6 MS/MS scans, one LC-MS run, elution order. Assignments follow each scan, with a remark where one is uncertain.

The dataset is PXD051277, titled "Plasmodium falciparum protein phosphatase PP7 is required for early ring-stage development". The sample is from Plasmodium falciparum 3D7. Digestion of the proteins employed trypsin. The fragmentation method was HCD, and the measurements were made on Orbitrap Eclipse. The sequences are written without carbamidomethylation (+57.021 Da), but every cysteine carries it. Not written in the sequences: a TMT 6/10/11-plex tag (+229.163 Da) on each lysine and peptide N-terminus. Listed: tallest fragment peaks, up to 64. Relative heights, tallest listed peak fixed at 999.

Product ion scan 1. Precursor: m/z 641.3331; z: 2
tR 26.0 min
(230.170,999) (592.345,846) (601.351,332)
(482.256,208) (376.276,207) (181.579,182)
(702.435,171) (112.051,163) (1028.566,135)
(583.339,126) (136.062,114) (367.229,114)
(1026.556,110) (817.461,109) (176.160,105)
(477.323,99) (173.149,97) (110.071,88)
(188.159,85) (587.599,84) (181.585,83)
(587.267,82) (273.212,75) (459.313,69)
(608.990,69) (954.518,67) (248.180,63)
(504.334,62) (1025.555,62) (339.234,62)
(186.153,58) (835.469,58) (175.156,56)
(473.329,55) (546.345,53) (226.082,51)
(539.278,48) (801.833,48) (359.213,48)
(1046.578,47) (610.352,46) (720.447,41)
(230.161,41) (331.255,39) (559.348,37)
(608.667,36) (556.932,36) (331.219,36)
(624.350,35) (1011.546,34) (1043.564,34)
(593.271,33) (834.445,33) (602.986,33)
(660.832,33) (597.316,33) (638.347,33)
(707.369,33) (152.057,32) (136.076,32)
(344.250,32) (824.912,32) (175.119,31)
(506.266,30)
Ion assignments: y1 +K = 376.276, y2 +T = 477.323, b1 +H = 367.229, b2 +D = 482.256, b3 +G = 539.278, b4 +V = 638.347, y2-H2O = 459.313, y3-H3PO4 = 546.345, y5-H3PO4 = 702.435, y6-H3PO4 = 817.461, b5-H3PO4 = 707.369, a1 = 339.234, a4 = 610.352, parent-H3PO4 2+ = 592.345, imm. H = 110.071, cleaved tag = 230.170
Rank 1: HDGVS(ph)TK (confidence 90%); alternatively HDGVST(ph)K (confidence 10%)
These differ only in where the modification sits.
Precursor mass error: -1.2 ppm | Bonds covered: 6 of 6 | From protein: Protein transport protein SEC7, putative (PF3D7_1442900, Q8IL42)

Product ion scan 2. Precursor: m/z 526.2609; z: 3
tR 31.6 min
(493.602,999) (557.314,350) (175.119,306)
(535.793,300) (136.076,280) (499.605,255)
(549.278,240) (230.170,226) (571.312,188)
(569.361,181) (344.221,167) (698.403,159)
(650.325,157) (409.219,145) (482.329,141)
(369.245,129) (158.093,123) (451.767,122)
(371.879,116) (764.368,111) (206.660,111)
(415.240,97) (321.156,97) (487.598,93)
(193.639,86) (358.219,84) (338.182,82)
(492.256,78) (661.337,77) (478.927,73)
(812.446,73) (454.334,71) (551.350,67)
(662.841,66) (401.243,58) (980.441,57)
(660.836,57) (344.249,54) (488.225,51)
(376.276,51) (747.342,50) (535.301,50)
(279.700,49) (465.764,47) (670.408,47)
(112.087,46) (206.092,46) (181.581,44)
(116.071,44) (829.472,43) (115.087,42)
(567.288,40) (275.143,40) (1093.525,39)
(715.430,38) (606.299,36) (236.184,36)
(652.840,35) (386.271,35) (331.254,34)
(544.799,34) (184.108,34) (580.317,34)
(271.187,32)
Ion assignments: y1 +R = 175.119, y2 +Y = 338.182, y3 +A = 409.219, b1 +R = 386.271, b1 2+ = 193.639, b4 +ISE = 715.430, b4 2+ = 358.219, b5 +N = 829.472, b5 2+ = 415.240, b6 2+ +T = 465.764, y1-NH3 = 158.093, y2-NH3 = 321.156, y4-H3PO4 = 492.256, y5-H3PO4 = 549.278, y5-H3PO4 2+ = 275.143, y6-H3PO4 = 650.325, y7-H3PO4 = 764.368, y9-H3PO4 = 980.441, y10-H3PO4 = 1093.525, b2-NH3 = 482.329, b3-NH3 = 569.361, b4-NH3 = 698.403, b5-NH3 = 812.446, b8-H3PO4 2+ = 535.793, b9-H3PO4 2+ = 571.312, b10-H3PO4 2+ = 652.840, parent-H3PO4 3+ = 493.602, imm. R-NH3 = 112.087, imm. Y = 136.076, cleaved tag = 230.170
Rank 1: RISENTGT(ph)AYR (confidence 98%)
Precursor mass error: -0.0 ppm | Bonds covered: 7 of 10 | From protein: Phosphatidylinositol 3- and 4-kinase, putative (PF3D7_0311300, O77353)

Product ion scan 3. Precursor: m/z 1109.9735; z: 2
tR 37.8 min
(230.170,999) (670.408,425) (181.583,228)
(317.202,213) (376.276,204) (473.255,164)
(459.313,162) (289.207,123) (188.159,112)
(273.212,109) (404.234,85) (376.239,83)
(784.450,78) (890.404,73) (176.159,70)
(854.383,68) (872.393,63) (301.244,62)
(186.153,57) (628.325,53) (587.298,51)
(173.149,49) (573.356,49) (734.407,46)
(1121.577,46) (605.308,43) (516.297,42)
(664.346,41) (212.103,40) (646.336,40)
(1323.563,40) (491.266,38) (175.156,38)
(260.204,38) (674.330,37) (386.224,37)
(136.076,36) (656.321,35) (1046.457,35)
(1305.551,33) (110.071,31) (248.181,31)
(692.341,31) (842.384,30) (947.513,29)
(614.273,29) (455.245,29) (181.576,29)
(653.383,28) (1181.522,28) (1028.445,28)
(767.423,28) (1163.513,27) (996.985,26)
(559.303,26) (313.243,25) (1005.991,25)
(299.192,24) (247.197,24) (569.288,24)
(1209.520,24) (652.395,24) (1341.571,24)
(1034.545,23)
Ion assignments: y1 +K = 376.276, y4 +PNM(ox) = 734.407, b1 +S = 317.202, b2 +S = 404.234, b3 +S = 491.266, b4 +N = 605.308, b5 +S = 692.341, y2-CH4SO = 459.313, y3-CH4SO = 573.356, y4-CH4SO = 670.408, y5-CH4SO = 784.450, y6-CH4SO = 947.513, y7-CH4SO = 1034.545, b2-H2O = 386.224, b3-H2O = 473.255, b4-H2O = 587.298, b5-H2O = 674.330, b7-CH4SO = 890.404, a1 = 289.207, a2 = 376.239, a5 = 664.346, imm. Y = 136.076, cleaved tag = 230.170
Rank 1: SSSNSM(ox)DS(ph)SYNPNM(ox)K (confidence 45%); alternatively SSSNSM(ox)DSS(ph)YNPNM(ox)K (confidence 25%); alternatively SSSNSM(ox)DSSY(ph)NPNM(ox)K (confidence 25%)
These differ only in where the modification sits.
From protein: AP2 domain transcription factor AP2Tel (PF3D7_0622900, C6KT65)

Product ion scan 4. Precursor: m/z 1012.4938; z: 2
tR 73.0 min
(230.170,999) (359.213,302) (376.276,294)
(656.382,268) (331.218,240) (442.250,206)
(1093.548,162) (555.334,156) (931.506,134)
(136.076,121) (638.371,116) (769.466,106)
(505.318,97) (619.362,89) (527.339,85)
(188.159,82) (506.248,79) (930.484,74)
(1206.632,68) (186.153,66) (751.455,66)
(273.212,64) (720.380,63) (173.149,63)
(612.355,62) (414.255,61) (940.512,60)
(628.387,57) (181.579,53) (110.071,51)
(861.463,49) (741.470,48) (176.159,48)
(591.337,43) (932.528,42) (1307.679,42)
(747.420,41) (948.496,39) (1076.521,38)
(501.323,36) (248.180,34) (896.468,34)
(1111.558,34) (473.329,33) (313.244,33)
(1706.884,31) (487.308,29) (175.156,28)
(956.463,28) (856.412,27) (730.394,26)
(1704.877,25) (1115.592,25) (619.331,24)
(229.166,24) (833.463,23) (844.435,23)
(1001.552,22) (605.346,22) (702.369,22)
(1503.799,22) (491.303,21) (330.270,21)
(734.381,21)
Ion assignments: y1 +K = 376.276, y2 +E = 505.318, y3 +N = 619.362, y4 +Q = 747.420, y5 +N = 861.463, b1 +E = 359.213, b2 +M(ox) = 506.248, b3 +L = 619.331, b4 +T = 720.380, b5 +I = 833.463, y2-H2O = 487.308, y4-NH3 = 730.394, y5-NH3 = 844.435, y6-H3PO4 = 930.484, y7-H3PO4 = 1093.548, y8-H3PO4 = 1206.632, y9-H3PO4 = 1307.679, b2-CH4SO = 442.250, b3-CH4SO = 555.334, b4-CH4SO = 656.382, b4-H2O = 702.369, b5-CH4SO = 769.466, b6-CH4SO = 932.528, a1 = 331.218, a3 = 591.337, imm. Y = 136.076, cleaved tag = 230.170
Rank 1: EM(ox)LTIYS(ph)NQNEK (confidence 99%)
Precursor mass error: -0.4 ppm | Bonds covered: 10 of 11 | From protein: Ribonuclease, putative (PF3D7_0615400, C6KSZ5)

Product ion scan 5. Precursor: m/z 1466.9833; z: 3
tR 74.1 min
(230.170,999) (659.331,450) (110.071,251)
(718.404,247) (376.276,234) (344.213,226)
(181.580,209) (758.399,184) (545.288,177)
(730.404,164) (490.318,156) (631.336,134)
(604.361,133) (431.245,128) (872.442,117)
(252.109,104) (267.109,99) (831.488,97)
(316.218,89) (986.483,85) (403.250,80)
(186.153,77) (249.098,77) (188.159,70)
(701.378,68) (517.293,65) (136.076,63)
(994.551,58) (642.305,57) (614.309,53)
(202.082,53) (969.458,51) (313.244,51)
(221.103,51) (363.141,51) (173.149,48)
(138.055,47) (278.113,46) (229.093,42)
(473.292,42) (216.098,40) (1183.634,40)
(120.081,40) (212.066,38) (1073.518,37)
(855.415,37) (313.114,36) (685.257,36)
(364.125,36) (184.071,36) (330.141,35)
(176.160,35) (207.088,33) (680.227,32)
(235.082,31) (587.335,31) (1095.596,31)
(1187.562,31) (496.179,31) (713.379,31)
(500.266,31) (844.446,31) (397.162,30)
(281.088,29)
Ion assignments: y1 +K = 376.276, y2 +N = 490.318, y3 +N = 604.361, y4 +N = 718.404, y5 +I = 831.488, y6 +Y = 994.551, y7 +T = 1095.596, b1 +N = 344.213, b2 +S = 431.245, b3 +N = 545.288, b4 +N = 659.331, b5 +V = 758.399, b6 +N = 872.442, b7 +N = 986.483, b8 +S = 1073.518, b9 +N = 1187.562, y2-NH3 = 473.292, y3-NH3 = 587.335, y4-NH3 = 701.378, b4-NH3 = 642.305, b6-NH3 = 855.415, b7-NH3 = 969.458, a1 = 316.218, a2 = 403.250, a3 = 517.293, a4 = 631.336, a5 = 730.404, a6 = 844.446, int. SN-H2O = 184.071, int. SN = 202.082, int. NT = 216.098, int. NN = 229.093, int. EH-H2O = 249.098, int. HN = 252.109, int. EH = 267.109, int. NY = 278.113, int. NNT = 330.141, int. DEHN = 496.179, imm. H = 110.071, imm. F = 120.081, imm. Y = 136.076, cleaved tag = 230.170
Rank 1: NSNNVNNSNNTGNSQNLFSDDEHNYNS(ph)TYINNNK (confidence 20%); alternatively NSNNVNNSNNTGNSQNLFSDDEHNY(ph)NSTYINNNK (confidence 20%); alternatively NSNNVNNSNNTGNSQNLFS(ph)DDEHNYNSTYINNNK (confidence 15%); alternatively NSNNVNNSNNTGNS(ph)QNLFSDDEHNYNSTYINNNK (confidence 15%); alternatively anything else (confidence 30%)
These differ only in where the modification sits.

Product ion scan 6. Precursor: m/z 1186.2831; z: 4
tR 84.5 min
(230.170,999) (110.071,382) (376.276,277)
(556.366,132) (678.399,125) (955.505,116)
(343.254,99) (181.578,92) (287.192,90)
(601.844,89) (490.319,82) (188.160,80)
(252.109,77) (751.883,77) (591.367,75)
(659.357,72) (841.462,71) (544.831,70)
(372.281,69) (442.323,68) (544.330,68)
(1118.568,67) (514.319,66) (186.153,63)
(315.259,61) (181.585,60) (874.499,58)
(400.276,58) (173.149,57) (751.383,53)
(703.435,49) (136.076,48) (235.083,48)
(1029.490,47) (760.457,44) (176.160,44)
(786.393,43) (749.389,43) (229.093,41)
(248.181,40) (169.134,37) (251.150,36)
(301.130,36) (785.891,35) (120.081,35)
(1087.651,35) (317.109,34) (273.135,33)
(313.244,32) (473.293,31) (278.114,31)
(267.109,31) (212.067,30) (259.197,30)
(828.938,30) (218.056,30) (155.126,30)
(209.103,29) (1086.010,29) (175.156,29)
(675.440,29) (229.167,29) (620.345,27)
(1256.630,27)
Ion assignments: y1 +K = 376.276, y2 +N = 490.319, y3 +T = 591.367, y4 +S = 678.399, y5 +Y = 841.462, y6 +N = 955.505, y7 +Y = 1118.568, b1 +G = 287.192, b2 +I = 400.276, b3 +N = 514.319, b6 +TKD = 1087.651, b6 2+ = 544.330, b7 2+ +D = 601.844, b8 2+ +D = 659.357, y2-NH3 = 473.293, b10-H3PO4 2+ = 751.383, a1 = 259.197, a2 = 372.281, imm. H = 110.071, imm. Y = 136.076, cleaved tag = 230.170, b6 2+ iso1 = 544.831, b10-H3PO4 2+ iso1 = 751.883
Rank 1: GINTKDDDS(ph)DSIEEDNHLLS(ph)NDVNNNHYNYSTNK (confidence 45%); alternatively GINTKDDDS(ph)DS(ph)IEEDNHLLSNDVNNNHYNYSTNK (confidence 40%); alternatively GINTKDDDSDS(ph)IEEDNHLLS(ph)NDVNNNHYNYSTNK (confidence 5%)
These differ only in where the modification sits.
From protein: 60S ribosomal export protein NMD3, putative (PF3D7_0729300, Q8IBG6)